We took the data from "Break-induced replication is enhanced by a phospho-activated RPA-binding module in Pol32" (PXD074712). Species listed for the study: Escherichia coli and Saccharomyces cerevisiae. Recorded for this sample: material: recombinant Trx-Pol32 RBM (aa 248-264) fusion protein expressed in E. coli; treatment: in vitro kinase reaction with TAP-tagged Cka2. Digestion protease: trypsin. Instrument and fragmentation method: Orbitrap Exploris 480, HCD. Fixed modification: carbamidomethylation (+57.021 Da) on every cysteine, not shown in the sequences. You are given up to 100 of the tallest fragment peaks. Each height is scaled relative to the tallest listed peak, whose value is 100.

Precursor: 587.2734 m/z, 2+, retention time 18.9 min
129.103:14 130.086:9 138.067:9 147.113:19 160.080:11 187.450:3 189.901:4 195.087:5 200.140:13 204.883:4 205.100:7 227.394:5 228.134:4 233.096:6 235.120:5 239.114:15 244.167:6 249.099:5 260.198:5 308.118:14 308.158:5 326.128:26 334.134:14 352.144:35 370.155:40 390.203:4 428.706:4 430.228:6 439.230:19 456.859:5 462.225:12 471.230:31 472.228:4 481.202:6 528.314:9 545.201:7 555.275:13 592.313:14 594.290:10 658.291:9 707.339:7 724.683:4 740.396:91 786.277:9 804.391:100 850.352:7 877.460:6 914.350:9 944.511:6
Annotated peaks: 147.113 y1; 260.198 y2; 592.313 y5; 707.339 y6; 804.391 y7; 471.230 y8++; 233.096 b2; 370.155 b3; 914.350 b8; 129.103 y1-H2O; 130.086 y1-NH3; 528.314 y5-CH4SO; 740.396 y7-CH4SO; 439.230 y8-CH4SO++; 462.225 y8-H2O++; 352.144 b3-H2O; 850.352 b8-CH4SO; 205.100 a2; 555.275 precursor-CH4SO++; 235.120 int(HP); 239.114 int(TH); 545.201 int(PDGM(+15.99)Q); 658.291 int(PDGM(+15.99)QI)
Possible peptides:
1) MTHPDGM(+15.99)QIK 0.99
Mods: oxidation on M7
Formula: C48H80N14O16S2
Calculated monoisotopic mass: 1172.5318 Da
Mass error: +0.4 ppm
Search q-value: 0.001
Source protein: cAMP-activated global transcriptional regulator CRP (crp, P0ACK0)
Protein positions: 158-167
Neutral mass: 1172.532 Da
Peptide ends: one end was not made by the enzyme
Residues whose order the peaks leave open: M1-T2, G6-Q8